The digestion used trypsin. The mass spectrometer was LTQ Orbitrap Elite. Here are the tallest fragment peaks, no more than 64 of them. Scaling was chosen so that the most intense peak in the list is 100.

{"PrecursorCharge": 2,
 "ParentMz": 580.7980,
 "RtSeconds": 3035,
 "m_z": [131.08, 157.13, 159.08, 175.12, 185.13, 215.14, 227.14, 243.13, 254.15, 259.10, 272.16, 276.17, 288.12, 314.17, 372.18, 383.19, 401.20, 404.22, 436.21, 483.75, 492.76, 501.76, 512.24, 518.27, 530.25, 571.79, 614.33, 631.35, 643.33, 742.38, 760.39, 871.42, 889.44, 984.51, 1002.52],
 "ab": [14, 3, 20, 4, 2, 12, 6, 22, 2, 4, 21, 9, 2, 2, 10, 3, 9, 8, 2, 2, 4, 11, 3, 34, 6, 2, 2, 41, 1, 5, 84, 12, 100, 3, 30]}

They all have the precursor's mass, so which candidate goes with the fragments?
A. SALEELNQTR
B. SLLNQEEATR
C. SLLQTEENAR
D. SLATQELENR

Pick A, SALEELNQTR.

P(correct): 99%
Fragment ions:
a2+	131.08
internal AL-CO	157.13
b2+	159.08
y1+	175.12
internal AL	185.13
internal LE-CO	215.14
internal LE	243.13
b3-H2O+	254.15
b3+	272.16
y2+	276.17
internal ALE	314.17
internal LEE	372.18
b4-H2O+	383.19
b4+	401.20
y3+	404.22
y7-H2O++	436.21
y8-H2O++	492.76
y8++	501.76
b5-H2O+	512.24
y4+	518.27
b5+	530.25
precursor-H2O++	571.79
y5-NH3+	614.33
y5+	631.35
b6+	643.33
y6-H2O+	742.38
y6+	760.39
y7-H2O+	871.42
y7+	889.44
y8-H2O+	984.51
y8+	1002.52